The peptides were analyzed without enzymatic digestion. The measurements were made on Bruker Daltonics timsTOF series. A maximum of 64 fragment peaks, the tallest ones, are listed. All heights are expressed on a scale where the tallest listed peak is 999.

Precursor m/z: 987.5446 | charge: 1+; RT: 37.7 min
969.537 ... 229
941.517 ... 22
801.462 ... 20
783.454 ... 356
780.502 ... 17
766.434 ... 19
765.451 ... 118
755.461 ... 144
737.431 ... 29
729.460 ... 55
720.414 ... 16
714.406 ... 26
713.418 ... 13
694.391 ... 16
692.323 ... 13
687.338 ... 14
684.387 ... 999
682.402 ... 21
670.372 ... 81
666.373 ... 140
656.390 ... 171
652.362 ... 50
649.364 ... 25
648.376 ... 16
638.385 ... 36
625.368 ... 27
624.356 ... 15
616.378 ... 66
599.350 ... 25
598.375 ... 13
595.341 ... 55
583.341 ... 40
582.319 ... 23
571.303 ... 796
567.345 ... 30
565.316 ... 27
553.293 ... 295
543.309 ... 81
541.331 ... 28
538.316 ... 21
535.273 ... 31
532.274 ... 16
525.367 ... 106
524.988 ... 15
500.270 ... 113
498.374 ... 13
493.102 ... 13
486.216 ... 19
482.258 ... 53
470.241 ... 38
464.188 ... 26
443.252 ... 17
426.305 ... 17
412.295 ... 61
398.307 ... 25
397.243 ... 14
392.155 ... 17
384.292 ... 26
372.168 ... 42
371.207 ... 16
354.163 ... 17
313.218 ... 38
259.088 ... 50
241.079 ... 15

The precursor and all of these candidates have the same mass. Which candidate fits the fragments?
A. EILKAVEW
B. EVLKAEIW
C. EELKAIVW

Answer: C
Matches among the b and y ions: 1 for A, 3 for B and 8 for C.

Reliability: 99%
Annotation:
b2	259.088
internal-LKA	313.218
b3	372.168
internal-KAIV	412.295
internal-LKAI	426.305
b4-H2O	482.258
b4	500.270
a5	543.309
b5-H2O	553.293
b5	571.303
y5-NH3	599.350
y5	616.378
a6	656.390
b6-H2O	666.373
b6	684.387
y6	729.460
a7	755.461
b7-H2O	765.451
b7-NH3	766.434
b7	783.454
prec-H2O	969.537